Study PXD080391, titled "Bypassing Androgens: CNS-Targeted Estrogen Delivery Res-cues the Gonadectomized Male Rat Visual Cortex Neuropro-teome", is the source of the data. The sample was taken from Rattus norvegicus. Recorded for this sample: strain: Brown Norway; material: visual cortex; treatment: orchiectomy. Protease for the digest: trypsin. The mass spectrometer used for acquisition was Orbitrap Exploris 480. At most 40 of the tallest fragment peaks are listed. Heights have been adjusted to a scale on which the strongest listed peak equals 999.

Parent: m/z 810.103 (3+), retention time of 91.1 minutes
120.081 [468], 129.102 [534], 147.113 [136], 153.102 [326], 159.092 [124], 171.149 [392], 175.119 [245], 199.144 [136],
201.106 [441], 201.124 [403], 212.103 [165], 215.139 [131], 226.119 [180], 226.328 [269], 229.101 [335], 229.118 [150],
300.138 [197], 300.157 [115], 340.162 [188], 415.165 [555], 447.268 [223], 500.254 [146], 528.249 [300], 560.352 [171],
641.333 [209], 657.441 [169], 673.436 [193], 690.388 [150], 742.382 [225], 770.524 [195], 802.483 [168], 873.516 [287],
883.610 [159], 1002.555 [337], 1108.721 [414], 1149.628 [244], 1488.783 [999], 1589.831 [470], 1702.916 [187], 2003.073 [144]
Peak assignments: {"y1 +K": 147.113, "y4 +SGR": 447.268, "y5 +L": 560.352, "y6 +L": 673.436, "y7 +E": 802.483, "y8 +A": 873.516, "y9 +E": 1002.555, "y10 +F": 1149.628, "y13 +PNQ": 1488.783, "y14 +T": 1589.831, "y15 +I": 1702.916, "b2 +VV": 199.144, "y1-H2O": 129.102, "a2": 171.149, "internal PM-CO": 201.106, "internal LS": 201.124, "internal PN": 212.103, "internal IT": 215.139, "internal PM": 229.101, "internal DI": 229.118, "internal PMA": 300.138, "internal ADI": 300.157, "internal PNQ": 340.162, "internal PMAD": 415.165, "internal PMADI": 528.249, "internal PMADII": 641.333, "Imm-F": 120.081}
Candidate: VVPMADIITPNQFEAELLSGRK (99%)
Calculated monoisotopic mass: 2427.2832 Da
Matched intensity: 75%
Cleavages seen: 12 of 21
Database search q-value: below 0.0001
Neutral mass: 2427.287 Da